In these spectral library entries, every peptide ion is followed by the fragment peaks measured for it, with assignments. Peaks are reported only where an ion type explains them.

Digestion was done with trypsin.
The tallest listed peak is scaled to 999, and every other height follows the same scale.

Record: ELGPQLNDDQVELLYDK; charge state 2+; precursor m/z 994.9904
129.101 878 y1-18
147.113 199 y1
215.139 198 a2
226.119 430 int. PQ
262.140 309 y2
283.141 372 int. GPQ
396.226 340 int. LGPQ
425.203 571 y3
507.257 226 b5-18
538.289 416 y4
651.365 395 y5
780.414 377 y6
879.494 162 y7
1122.574 238 y9
1237.590 368 y10
1351.637 999 y11
1464.726 541 y12
1672.817 191 y14-17
1689.829 500 y14
1746.833 242 y15
How sure: 99%

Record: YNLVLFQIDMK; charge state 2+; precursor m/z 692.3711
120.083 610 Imm-F
129.101 407 y1-18
136.075 999 Imm-Y
147.112 224 y1
276.134 158 int. FQ
389.219 190 int. LFQ
391.197 414 b3
393.179 169 y3
506.266 182 y4
634.320 157 y5
781.390 516 y6
894.475 810 y7
993.535 466 y8
1106.619 279 y9
How sure: 99%

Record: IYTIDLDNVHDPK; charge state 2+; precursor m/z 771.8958
110.071 86 Imm-H
129.102 999 y1-18
136.075 261 Imm-Y
249.157 268 a2
277.155 142 b2
341.182 72 y3-18
360.193 90 b3-18
378.203 91 b3
496.254 84 y4
824.390 91 y7
937.483 99 y8
1052.499 273 y9
1165.583 96 y10
How sure: 99%